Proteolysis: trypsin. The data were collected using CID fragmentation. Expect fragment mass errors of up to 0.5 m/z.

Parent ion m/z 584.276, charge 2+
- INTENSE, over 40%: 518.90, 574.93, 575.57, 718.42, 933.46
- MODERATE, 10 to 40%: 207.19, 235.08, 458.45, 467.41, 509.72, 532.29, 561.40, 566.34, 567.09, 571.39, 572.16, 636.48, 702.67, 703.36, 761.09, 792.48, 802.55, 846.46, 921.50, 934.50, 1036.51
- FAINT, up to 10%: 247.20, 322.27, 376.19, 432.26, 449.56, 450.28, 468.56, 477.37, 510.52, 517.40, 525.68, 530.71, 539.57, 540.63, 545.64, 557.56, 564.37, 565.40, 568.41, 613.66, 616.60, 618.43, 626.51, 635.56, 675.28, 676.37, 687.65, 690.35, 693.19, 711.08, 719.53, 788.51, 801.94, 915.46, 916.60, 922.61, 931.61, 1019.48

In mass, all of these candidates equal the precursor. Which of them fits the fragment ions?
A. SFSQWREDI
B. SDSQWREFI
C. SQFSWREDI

A fits best. The counts of b and y ions that match are 16 for A, 5 for B and 11 for C.

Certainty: very high, 99%
Matched peaks:
mz,ion
207.19,a2
235.08,b2
247.20,y2
322.27,b3
376.19,y3
432.26,b4-H2O
450.28,b4
458.45,y7-H2O^2
467.41,y7^2
518.90,b8^2
532.29,y4
575.57,p-H2O^2
618.43,b5-H2O
718.42,y5
719.53,y5+i
792.48,b6
846.46,y6
915.46,y7-H2O
921.50,b7
922.61,b7+i
933.46,y7
934.50,y7+i
1019.48,b8-NH3
1036.51,b8